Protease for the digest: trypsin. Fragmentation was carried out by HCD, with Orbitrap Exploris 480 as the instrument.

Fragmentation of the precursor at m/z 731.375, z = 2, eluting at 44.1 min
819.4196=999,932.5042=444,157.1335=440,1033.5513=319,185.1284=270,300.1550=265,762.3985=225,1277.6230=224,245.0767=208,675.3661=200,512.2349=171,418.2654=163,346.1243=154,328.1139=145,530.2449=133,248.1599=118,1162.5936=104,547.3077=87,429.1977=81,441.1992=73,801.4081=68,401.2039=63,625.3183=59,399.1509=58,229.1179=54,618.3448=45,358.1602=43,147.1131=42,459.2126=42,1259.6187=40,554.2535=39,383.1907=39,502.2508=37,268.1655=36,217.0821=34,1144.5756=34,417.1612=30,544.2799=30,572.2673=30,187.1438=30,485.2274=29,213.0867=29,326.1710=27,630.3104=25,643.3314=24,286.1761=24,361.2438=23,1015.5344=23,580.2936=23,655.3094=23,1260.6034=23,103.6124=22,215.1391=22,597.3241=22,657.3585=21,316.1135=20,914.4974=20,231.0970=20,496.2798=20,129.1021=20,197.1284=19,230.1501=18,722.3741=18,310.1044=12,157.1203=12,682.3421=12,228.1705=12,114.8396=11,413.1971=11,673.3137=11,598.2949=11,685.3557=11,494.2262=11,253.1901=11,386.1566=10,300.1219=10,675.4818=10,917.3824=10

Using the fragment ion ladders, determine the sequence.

Taking the precursor at m/z 731.375 with its charge of 2+, we get a neutral mass of 1460.735 Da.

y-ion series, C-terminus onward, starting at 19.018 (water plus a proton):
y1 147.1131: +128.0953 = K
y2 248.1599: +101.0468 = T
y3 361.2438: +113.0839 = L/I
y4 418.2654: +57.0216 = G
y5 547.3077: +129.0423 = E
y6 618.3448: +71.0371 = A
y7 675.3661: +57.0213 = G
y8 762.3985: +87.0324 = S
y9 819.4196: +57.0211 = G
y10 932.5042: +113.0846 = L/I
y11 1033.5513: +101.0471 = T
y12 1162.5936: +129.0423 = E
y13 1277.6230: +115.0294 = D
Remainder from the last y ion to MH+: 184.12 = a gap that fits A + L/I (order open)

b ions read from the N-terminal end; the starting point is a proton (1.007):
b2 185.1284: +184.1211 = a gap that fits A + L/I (order open)
b3 300.1550: +115.0266 = D
b4 429.1977: +129.0427 = E
b5 530.2449: +101.0472 = T
b6 643.3314: +113.0865 = L/I

So far the sequence reads <184.1211>DETLGSGAEGLTK, with masses in place of the unread parts. Any L could be I.

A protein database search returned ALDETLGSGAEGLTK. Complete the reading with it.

AL weighs 184.121, for the gap of 184.1211.
Whole peptide: calculated 1460.736 Da, measured 1460.735.

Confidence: 99%
Peak identities: {"129.1021": "y1-18", "147.1131": "y1", "157.1335": "a2", "185.1284": "b2", "187.1438": "TL-28 internal", "197.1284": "TL-18 internal", "213.0867": "ET-18 internal", "215.1391": "TL internal", "217.0821": "DE-28 internal", "229.1179": "LD internal", "230.1501": "y2-18", "231.0970": "ET internal", "245.0767": "DE internal", "248.1599": "y2", "300.1550": "b3", "328.1139": "DET-18 internal", "346.1243": "DET internal", "358.1602": "LDE internal", "361.2438": "y3", "401.2039": "y9-18^2+", "418.2654": "y4", "429.1977": "b4", "502.2508": "a5", "512.2349": "b5-18", "530.2449": "b5", "547.3077": "y5", "618.3448": "y6", "625.3183": "b6-18", "630.3104": "y13-18^2+", "643.3314": "b6", "657.3585": "y7-18", "675.3661": "y7", "682.3421": "b7-18", "722.3741": "precursor-18^2+", "762.3985": "y8", "801.4081": "y9-18", "819.4196": "y9", "914.4974": "y10-18", "932.5042": "y10", "1015.5344": "y11-18", "1033.5513": "y11", "1144.5756": "y12-18", "1162.5936": "y12", "1259.6187": "y13-18", "1260.6034": "y13-17", "1277.6230": "y13"}